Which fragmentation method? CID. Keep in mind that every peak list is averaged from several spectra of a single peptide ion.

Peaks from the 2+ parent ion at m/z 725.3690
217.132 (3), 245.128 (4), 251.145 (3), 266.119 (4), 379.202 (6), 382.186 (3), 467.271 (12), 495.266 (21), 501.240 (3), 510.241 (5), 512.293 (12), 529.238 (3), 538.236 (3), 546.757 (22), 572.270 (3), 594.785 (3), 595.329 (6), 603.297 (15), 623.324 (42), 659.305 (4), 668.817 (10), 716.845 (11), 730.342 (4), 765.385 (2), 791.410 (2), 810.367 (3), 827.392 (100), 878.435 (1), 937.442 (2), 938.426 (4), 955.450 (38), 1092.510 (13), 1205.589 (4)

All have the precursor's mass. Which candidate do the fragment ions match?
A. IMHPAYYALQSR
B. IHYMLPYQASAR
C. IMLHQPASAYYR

Option C.

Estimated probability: 99%
Peak annotations:
217.132,a2
245.128,b2
251.145,int LH
266.119,int HQ
379.202,int LHQ
382.186,int MLH
467.271,a4
495.266,b4
501.240,y3
510.241,int MLHQ
546.757,y9(2+)
572.270,y4
594.785,y10-17(2+)
595.329,a5
603.297,y10(2+)
623.324,b5
659.305,y5
668.817,y11(2+)
716.845,prec-17(2+)
730.342,y6
791.410,b7
810.367,y7-17
827.392,y7
878.435,b8
937.442,y8-18
938.426,y8-17
955.450,y8
1092.510,y9
1205.589,y10